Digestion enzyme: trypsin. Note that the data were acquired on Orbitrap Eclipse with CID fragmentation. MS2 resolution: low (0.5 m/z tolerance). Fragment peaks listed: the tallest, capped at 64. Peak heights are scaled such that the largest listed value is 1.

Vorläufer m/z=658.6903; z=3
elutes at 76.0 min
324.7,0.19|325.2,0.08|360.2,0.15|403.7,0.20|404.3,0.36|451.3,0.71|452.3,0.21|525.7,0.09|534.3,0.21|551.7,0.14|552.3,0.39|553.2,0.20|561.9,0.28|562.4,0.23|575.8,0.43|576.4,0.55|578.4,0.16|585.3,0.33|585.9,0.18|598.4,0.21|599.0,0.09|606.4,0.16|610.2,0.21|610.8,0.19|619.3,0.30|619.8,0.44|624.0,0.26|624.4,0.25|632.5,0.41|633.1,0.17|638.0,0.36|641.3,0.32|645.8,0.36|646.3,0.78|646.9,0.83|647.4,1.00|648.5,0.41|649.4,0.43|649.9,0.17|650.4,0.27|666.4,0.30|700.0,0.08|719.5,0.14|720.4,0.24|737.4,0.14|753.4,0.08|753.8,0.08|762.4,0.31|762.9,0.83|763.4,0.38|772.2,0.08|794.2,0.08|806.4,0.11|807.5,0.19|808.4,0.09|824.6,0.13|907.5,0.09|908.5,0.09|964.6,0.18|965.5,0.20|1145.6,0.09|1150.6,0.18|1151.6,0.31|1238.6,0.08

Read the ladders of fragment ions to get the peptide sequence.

Precursor m/z = 658.6903, charge = 3+, neutral mass = 1973.049 Da.

Reading the y ions from the C-terminus, with water plus a proton (19.018) as the start:
y1 451.3: +432.3 = K(+304.21)
y2 552.3: +101.0 = T
y3 666.4: +114.1 = N
y4 737.4: +71.0 = A
y5 824.6: +87.2 = S
From the last y ion to the intact peptide (MH+): 1149.5 = a stretch that the mass alone does not identify

b ladder as read from the N-terminus, with a proton (1.007) as the base:
b1 404.3: +403.3 = V with the terminal +304.21
b(n) 907.5: +503.2 = a mass that would fit A + K(+304.21)
b(n) 964.6: +57.1 = G
b(n) 1150.6: +186.0 = W

The steps fix (tmtpro)-V{503.2}GWSANTK(tmtpro), where a mass stands for residues that they leave open.

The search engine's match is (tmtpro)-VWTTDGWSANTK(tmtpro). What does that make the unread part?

- WTTD: calculated 503.202, observed 503.2
The whole peptide comes to 1973.050 Da, against 1973.049 measured.

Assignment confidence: 0.99
Matched peaks: 451.3 is y_1, 552.3 is y_2, 666.4 is y_3, 737.4 is y_4, 824.6 is y_5, 404.3 is b_1, 907.5 is b_5, 964.6 is b_6, 1150.6 is b_7, 575.8 is b_7^2, 619.3 is b_8^2, 762.9 is b_11^2, 719.5 is y_4-18, 720.4 is y_4-17, 806.4 is y_5-18, 807.5 is y_5-17, 753.4 is b_11-18^2, 562.4 is a_2, 534.3 is y_7^2 or y_2-18, 452.3 is y_1 isotope, 808.4 is y_5-17 isotope